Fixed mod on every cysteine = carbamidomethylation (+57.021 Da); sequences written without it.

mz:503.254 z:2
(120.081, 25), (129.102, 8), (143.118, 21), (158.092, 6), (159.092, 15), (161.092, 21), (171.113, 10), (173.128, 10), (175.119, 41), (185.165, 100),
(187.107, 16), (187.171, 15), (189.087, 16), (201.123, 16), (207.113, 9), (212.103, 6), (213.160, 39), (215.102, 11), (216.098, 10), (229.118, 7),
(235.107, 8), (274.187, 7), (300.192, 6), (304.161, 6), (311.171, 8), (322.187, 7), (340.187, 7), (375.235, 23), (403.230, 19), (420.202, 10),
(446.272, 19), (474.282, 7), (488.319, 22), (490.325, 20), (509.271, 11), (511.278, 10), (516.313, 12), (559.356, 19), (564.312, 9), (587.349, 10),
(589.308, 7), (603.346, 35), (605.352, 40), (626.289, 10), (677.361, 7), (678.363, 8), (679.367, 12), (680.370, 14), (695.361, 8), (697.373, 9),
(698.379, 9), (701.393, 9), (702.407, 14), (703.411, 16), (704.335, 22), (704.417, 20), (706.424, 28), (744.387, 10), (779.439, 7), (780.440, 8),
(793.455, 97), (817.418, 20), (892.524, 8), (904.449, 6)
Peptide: TSLDDWLR
Est. probability: 99%
Competing matches: none found
Modified residues: none
Formula: C44H68N12O15
Monoisotopic mass: 1004.4927 Da
Explained intensity: 15%
Bonds covered: 6 of 7
Source protein: Nicotinamidase (pncA, P21369)
Organism: Escherichia coli
Ions assigned:
(120.081, 25) "unknown", (129.102, 8) "unknown", (143.118, 21) "unknown", (158.092, 6) "y1-NH3", (159.092, 15) "imm. W", (161.092, 21) "a2", (171.113, 10) "unknown", (173.128, 10) "unknown", (175.119, 41) "y1", (185.165, 100) "unknown",
(187.107, 16) "unknown", (187.171, 15) "unknown", (189.087, 16) "b2", (201.123, 16) "unknown", (207.113, 9) "unknown", (212.103, 6) "unknown", (213.160, 39) "unknown", (215.102, 11) "unknown", (216.098, 10) "unknown", (229.118, 7) "unknown",
(235.107, 8) "unknown", (274.187, 7) "unknown", (300.192, 6) "unknown", (304.161, 6) "unknown", (311.171, 8) "unknown", (322.187, 7) "unknown", (340.187, 7) "unknown", (375.235, 23) "unknown", (403.230, 19) "unknown", (420.202, 10) "unknown",
(446.272, 19) "unknown", (474.282, 7) "y3", (488.319, 22) "unknown", (490.325, 20) "unknown", (509.271, 11) "unknown", (511.278, 10) "unknown", (516.313, 12) "unknown", (559.356, 19) "unknown", (564.312, 9) "unknown", (587.349, 10) "unknown",
(589.308, 7) "y4", (603.346, 35) "unknown", (605.352, 40) "unknown", (626.289, 10) "unknown", (677.361, 7) "unknown", (678.363, 8) "unknown", (679.367, 12) "unknown", (680.370, 14) "unknown", (695.361, 8) "unknown", (697.373, 9) "unknown",
(698.379, 9) "unknown", (701.393, 9) "unknown", (702.407, 14) "unknown", (703.411, 16) "unknown", (704.335, 22) "y5", (704.417, 20) "unknown", (706.424, 28) "unknown", (744.387, 10) "unknown", (779.439, 7) "unknown", (780.440, 8) "unknown",
(793.455, 97) "unknown", (817.418, 20) "y6", (892.524, 8) "unknown", (904.449, 6) "y7"
Probable second peptide in the scan: LVSFITGLR (2+), giving b2 213.16 | b3 300.19 | y4 446.27 | y5 559.36 | y6 706.42 | y7 793.46 | y8 892.52

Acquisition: The sample derives from Escherichia coli. Recorded for this sample: material: cells; medium: M9 minimal medium with glucose; extract: TCA-acetone protein extract, FASP tryptic digest; treatment: 13C-glucose labelling; dose: 5% 13C atom abundance. Peptides were generated by digestion with trypsin. Run on Orbitrap Fusion, fragmented with HCD.